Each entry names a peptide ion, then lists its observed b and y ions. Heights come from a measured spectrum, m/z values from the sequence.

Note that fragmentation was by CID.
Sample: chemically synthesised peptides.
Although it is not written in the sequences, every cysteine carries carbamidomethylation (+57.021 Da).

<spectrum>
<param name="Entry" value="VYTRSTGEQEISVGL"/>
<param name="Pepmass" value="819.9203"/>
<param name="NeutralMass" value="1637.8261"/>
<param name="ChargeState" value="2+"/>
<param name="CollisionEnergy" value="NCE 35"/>
<mz_values>263.139 288.192 375.224 488.308 511.749 520.288 576.270 607.320 617.350 632.812 638.331 676.328 688.854 708.367 725.862 745.409 754.373 765.389 770.386 874.452 894.432 931.473 1022.490 1032.521 1119.553 1151.533 1264.617 1275.654 1351.649 1376.702 1450.717</mz_values>
<intensity_values>1.00 11.00 24.00 10.00 3.00 10.00 16.00 6.00 14.00 40.99 13.00 43.99 25.00 48.00 39.99 66.02 73.00 33.01 30.00 1.00 25.00 9.00 17.00 1.00 8.00 20.00 100.00 4.00 23.00 1.00 4.00</intensity_values>
<ann>"b2" "y3" "y4" "y5" "b9^2" "b4" "b10^2" "b5" "y6" "b11^2" "y12^2" "b12^2" "y13^2" "b6" "b13^2" "y7" "b14^2" "b7" "y14^2" "y8" "b8" "y9" "b9" "y10" "y11" "b10" "b11" "y12" "b12" "y13" "b13"</ann>
</spectrum>

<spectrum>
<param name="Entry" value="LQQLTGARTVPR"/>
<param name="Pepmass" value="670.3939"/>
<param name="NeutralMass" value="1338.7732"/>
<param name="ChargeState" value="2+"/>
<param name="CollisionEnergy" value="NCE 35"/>
<mz_values>242.150 272.172 370.208 371.240 378.727 429.251 434.754 472.288 483.293 485.277 534.812 549.823 583.338 584.340 613.852 628.389 641.362 699.426 756.448 857.495 868.500 969.548 970.579 1068.616 1098.638 1165.669</mz_values>
<intensity_values>26.54 42.85 34.69 26.54 12.24 12.24 8.16 42.85 20.41 26.54 6.12 48.97 16.32 16.32 26.54 18.37 10.21 4.08 18.37 20.41 28.56 14.28 14.28 100.00 8.16 30.62</intensity_values>
<ann>"b2" "y2" "b3" "y3" "y7^2" "y8^2" "b8^2" "y4" "b4" "b9^2" "b10^2" "y10^2" "b11^2" "b5" "y11^2" "y5" "b6" "y6" "y7" "y8" "b8" "b9" "y9" "b10" "y10" "b11"</ann>
</spectrum>

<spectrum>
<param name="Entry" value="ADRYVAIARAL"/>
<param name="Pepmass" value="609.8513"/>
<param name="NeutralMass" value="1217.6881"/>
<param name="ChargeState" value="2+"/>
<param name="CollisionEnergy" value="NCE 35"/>
<mz_values>343.172 395.216 430.277 508.785 516.819 543.361 544.304 574.333 614.398 676.341 713.467 789.425 860.462 876.530</mz_values>
<intensity_values>5.00 1.00 5.00 22.00 100.00 5.00 6.00 2.00 3.00 3.00 7.00 9.00 4.00 14.00</intensity_values>
<ann>"b3" "b7^2" "y4" "b9^2" "y9^2" "y5" "b10^2" "y10^2" "y6" "b6" "y7" "b7" "b8" "y8"</ann>
</spectrum>

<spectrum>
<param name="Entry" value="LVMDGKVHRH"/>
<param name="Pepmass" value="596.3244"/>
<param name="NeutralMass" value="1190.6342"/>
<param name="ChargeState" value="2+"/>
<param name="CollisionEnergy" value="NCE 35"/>
<mz_values>213.160 312.178 367.214 424.728 449.237 459.227 490.248 518.790 539.782 548.305 644.344 676.400 733.422 743.412 848.449 880.471 979.489 1036.572</mz_values>
<intensity_values>18.92 18.92 35.13 8.11 51.37 29.74 100.00 43.24 29.74 56.74 13.51 8.11 91.89 32.42 18.92 21.62 32.42 51.37</intensity_values>
<ann>"b2" "y2" "y6^2" "y7^2" "y3" "b4" "y8^2" "b9^2" "y9^2" "y4" "b6" "y5" "y6" "b7" "y7" "b8" "y8" "b9"</ann>
</spectrum>

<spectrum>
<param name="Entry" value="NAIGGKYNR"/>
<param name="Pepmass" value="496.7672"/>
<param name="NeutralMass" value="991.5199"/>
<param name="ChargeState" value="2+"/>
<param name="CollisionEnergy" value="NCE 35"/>
<mz_values>175.119 186.087 271.158 289.162 299.171 319.174 347.685 352.690 356.193 404.227 409.711 413.214 439.746 452.225 541.309 580.320 637.342 694.363 704.373 807.447 818.416</mz_values>
<intensity_values>5.00 15.00 3.00 3.00 30.00 2.00 11.00 2.00 5.00 85.01 2.00 1.00 14.00 16.00 2.00 4.00 15.00 100.00 3.00 20.00 2.00</intensity_values>
<ann>"y1" "b2" "b6^2" "y2" "b3" "y5^2" "y6^2" "b7^2" "b4" "y7^2" "b8^2" "b5" "y8^2" "y3" "b6" "y4" "y5" "y6" "b7" "y7" "b8"</ann>
</spectrum>

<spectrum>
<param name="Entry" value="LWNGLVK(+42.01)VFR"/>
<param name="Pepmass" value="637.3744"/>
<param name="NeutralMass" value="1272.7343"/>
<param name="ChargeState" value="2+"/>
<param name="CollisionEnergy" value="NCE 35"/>
<mz_values>300.171 322.187 414.214 421.256 471.235 487.793 580.832 584.319 591.361 683.388 690.430 803.514 853.493 860.535 952.561 974.578 1099.630</mz_values>
<intensity_values>37.01 25.00 11.00 24.00 8.00 5.00 18.99 15.00 54.00 15.00 60.01 12.00 11.00 38.99 16.00 100.00 8.00</intensity_values>
<ann>"b2" "y2" "b3" "y3" "b4" "y8^2" "y9^2" "b5" "y4" "b6" "y5" "y6" "b7" "y7" "b8" "y8" "b9"</ann>
</spectrum>

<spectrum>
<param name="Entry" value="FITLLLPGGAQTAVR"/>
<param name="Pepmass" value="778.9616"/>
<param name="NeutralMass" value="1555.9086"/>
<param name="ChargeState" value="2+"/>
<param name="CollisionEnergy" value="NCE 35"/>
<mz_values>362.207 446.272 475.292 574.331 588.376 598.362 645.368 648.885 701.460 702.389 705.427 759.411 798.512 855.534 856.464 912.555 969.548 983.592 1082.632</mz_values>
<intensity_values>1.00 1.00 4.00 2.00 16.00 1.00 1.00 3.00 34.01 16.00 1.00 5.00 1.00 2.00 100.00 1.00 21.00 1.00 5.00</intensity_values>
<ann>"b3" "y4" "b4" "y5" "b5" "y12^2" "y6" "y13^2" "b6" "y7" "y14^2" "y8" "b7" "b8" "y9" "b9" "y10" "b10" "y11"</ann>
</spectrum>

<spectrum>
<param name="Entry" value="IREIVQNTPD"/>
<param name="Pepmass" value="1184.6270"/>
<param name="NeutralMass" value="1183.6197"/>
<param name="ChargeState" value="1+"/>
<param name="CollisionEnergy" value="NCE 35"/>
<mz_values>399.235 512.319 611.388 739.446 786.399 853.489 954.537 1051.589 1071.543</mz_values>
<intensity_values>9.00 13.00 26.00 24.00 4.00 68.02 73.00 100.00 46.00</intensity_values>
<ann>"b3" "b4" "b5" "b6" "y7" "b7" "b8" "b9" "y9"</ann>
</spectrum>